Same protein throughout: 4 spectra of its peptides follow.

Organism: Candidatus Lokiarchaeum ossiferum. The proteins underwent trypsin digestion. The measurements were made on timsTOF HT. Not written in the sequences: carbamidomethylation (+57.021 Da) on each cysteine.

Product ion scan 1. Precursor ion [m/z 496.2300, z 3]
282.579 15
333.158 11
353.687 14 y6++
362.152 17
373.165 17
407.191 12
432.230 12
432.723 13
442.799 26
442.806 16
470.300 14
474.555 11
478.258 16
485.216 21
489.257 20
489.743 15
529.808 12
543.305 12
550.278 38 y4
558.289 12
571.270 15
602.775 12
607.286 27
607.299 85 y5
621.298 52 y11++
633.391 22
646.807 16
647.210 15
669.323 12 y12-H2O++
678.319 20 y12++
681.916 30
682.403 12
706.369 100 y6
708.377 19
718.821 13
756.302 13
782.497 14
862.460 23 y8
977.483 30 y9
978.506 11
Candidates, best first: {"MNTYDGVVGSCKR": "99%"}

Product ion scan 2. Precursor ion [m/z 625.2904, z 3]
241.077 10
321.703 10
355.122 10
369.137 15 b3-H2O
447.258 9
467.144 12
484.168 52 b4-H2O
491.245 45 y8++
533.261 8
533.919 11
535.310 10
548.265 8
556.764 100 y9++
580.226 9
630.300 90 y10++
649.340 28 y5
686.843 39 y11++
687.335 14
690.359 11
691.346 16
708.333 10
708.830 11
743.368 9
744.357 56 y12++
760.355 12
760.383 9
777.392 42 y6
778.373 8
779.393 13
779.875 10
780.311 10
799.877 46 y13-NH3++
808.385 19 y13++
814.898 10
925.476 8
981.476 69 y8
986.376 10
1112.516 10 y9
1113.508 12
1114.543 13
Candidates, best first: {"EEQDLFMGFQDVCKK": "99%"}

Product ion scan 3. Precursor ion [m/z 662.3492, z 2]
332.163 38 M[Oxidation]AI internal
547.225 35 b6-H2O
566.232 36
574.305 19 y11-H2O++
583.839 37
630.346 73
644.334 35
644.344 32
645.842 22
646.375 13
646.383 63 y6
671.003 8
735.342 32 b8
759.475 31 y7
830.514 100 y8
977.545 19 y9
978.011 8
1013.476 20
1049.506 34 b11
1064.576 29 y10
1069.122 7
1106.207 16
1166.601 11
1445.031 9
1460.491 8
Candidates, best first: {"ASTSM[Oxidation]AIGSNIKK": "99%"}

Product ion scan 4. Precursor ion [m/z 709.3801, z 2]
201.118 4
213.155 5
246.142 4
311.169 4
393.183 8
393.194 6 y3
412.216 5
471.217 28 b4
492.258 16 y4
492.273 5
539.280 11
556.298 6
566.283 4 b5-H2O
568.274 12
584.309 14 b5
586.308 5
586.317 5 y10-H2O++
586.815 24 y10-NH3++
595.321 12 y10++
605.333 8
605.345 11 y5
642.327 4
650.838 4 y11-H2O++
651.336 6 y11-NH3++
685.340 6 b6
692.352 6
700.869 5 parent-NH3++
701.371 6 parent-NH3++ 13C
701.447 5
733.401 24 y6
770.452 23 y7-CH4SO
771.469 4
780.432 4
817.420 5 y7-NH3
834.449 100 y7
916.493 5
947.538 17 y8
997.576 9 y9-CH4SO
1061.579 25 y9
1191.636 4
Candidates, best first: {"VEQNITQLVM[Oxidation]AR": "99%"}

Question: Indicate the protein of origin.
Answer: Crotonobetainyl-CoA reductase (NEF87_001191, A0ABY6HN16).

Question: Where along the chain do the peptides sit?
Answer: EEQDLFMGFQDVCKK (51-65), MNTYDGVVGSCKR (91-103), ASTSMAIGSNIKK (435-447), VEQNITQLVMAR (455-466).

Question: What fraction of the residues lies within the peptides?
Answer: The protein has 530 residues and they cover 53 of them (10%).